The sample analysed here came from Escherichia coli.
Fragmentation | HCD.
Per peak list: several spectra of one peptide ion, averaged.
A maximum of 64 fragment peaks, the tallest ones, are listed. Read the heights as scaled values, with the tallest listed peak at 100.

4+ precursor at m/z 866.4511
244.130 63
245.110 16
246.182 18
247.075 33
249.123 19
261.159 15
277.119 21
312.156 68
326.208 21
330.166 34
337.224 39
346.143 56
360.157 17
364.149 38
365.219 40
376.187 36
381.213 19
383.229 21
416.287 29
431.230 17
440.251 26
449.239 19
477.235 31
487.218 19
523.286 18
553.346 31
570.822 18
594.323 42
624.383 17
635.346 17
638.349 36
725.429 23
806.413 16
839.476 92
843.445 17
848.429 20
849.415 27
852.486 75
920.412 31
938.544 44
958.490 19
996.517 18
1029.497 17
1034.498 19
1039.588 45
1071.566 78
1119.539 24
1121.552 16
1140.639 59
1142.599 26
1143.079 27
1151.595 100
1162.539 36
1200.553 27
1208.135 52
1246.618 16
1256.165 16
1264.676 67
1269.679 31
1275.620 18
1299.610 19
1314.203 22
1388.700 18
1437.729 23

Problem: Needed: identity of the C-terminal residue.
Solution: Lysine (K)

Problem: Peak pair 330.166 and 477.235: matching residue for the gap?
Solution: The difference is 147.069, which corresponds to phenylalanine (F), residue mass 147.068.

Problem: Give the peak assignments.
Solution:
246.182	y2 +VK
416.287	y4 +GI
553.346	y5 +H
624.383	y6 +A
725.429	y7 +T
839.476	y8 +N
938.544	y9 +V
1039.588	y10 +T
1140.639	y11 +T
570.822	y11++
1269.679	y12 +E
635.346	y12++
1151.595	y21++
1208.135	y22++ +L
1264.676	y23++ +I
843.445	y23+++
1314.203	y24++ +V
958.490	y26+++ +DM
330.166	b3 +LSE
477.235	b4 +F
848.429	y16-H2O++
1143.079	y21-NH3++
1256.165	y23-NH3++
312.156	b3-H2O
449.239	a4
247.075	int. DM
249.123	int. EF-CO
261.159	int. FL
277.119	int. EF
346.143	int. DMV
360.157	int. LDM
364.149	int. SEF
376.187	int. FLD

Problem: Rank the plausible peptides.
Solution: LSEFLDMVILPTRFSTDDLETTVNTAHGIVK
P(correct): 99%